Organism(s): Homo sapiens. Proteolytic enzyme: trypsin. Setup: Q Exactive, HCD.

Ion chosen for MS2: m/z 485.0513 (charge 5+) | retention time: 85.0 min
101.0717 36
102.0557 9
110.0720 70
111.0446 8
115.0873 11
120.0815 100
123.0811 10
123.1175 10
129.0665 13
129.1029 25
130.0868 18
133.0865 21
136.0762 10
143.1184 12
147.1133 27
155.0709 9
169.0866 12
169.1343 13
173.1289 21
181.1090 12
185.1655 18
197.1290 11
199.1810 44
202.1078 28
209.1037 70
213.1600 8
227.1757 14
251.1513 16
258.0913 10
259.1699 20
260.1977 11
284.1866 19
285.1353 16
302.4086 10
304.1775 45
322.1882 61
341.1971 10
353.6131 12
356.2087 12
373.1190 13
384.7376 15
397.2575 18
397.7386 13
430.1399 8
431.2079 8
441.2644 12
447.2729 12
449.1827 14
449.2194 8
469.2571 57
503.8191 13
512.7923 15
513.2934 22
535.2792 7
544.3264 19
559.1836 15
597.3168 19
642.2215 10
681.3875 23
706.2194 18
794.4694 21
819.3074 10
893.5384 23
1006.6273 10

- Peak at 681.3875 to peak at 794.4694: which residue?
  For a gap of 113.0819, the match is leucine or isoleucine (L/I), with residue mass 113.0841.

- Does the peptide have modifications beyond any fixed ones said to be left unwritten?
  Yes, it carries carbamidomethylation on C7 and oxidation on M11.

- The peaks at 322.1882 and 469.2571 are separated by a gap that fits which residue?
  Observed 147.0689, residue mass 147.0684, matched to phenylalanine (F).

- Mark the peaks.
  147.1133 y1 +K; 260.1977 y2 +L; 397.2575 y3 +H; 544.3264 y4 +F; 681.3875 y5 +H; 341.1971 y5(2+); 794.4694 y6 +L; 397.7386 y6(2+); 893.5384 y7 +V; 447.2729 y7(2+); 1006.6273 y8 +I; 503.8191 y8(2+); 209.1037 b2 +HA; 322.1882 b3 +L; 469.2571 b4 +F; 597.3168 b5 +Q; 129.1029 y1-18; 130.0868 y1-17; 304.1775 b3-18; 181.1090 a2; 441.2644 a4; 185.1655 IV-28 internal; 199.1810 II-28 internal; 213.1600 IV internal; 227.1757 II internal; 251.1513 LH internal; 258.0913 PC[Carbamidomethyl] internal; 285.1353 HF internal; 373.1190 PC[Carbamidomethyl]D internal; 430.1399 PC[Carbamidomethyl]DG internal; 535.2792 LHFH internal; 559.1836 PC[Carbamidomethyl]DGE internal; 706.2194 PC[Carbamidomethyl]DGEM[Oxidation] internal; 101.0717 immonium Q; 102.0557 immonium E; 110.0720 immonium H; 120.0815 immonium F

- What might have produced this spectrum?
  HALFQPC[Carbamidomethyl]DGEM[Oxidation]IIVLHFHLK (prob. 99%)

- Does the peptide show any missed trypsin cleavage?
  None.

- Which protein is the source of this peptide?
  FACT complex subunit SPT16 (SUPT16H, Q9Y5B9), residues 706 to 725.